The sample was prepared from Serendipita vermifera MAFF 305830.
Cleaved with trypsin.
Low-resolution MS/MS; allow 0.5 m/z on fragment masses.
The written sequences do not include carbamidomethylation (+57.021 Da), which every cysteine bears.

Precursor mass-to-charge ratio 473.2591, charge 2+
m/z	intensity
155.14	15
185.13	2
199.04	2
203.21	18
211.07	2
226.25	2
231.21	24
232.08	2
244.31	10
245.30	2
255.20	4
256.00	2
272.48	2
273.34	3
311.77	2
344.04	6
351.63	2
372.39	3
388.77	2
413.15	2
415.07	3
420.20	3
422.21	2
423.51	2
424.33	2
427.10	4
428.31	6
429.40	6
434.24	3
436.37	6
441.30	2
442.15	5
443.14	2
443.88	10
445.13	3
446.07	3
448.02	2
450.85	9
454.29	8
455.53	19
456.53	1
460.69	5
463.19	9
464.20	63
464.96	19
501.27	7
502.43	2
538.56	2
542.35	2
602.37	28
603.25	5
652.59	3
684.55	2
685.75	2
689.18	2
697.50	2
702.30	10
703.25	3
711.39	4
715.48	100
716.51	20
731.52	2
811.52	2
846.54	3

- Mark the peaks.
  244.31 y2+, 501.27 y4+, 602.37 y5+, 715.48 y6+, 846.54 y7+, 231.21 b2+, 702.30 b6+, 203.21 a2+, 464.20 parent-H2O++, 502.43 y4+ iso1, 603.25 y5+ iso1, 703.25 b6+ iso1, 716.51 y6+ iso1

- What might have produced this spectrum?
  VMLTQEPK
Reliability: 98%

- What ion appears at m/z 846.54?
  m/z 846.54 corresponds to y7+, i.e. the last 7 residues (MLTQEPK), charge 1+.

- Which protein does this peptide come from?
  Uncharacterized protein (M408DRAFT_108230, A0A0C3BCJ4), residues 149 to 156.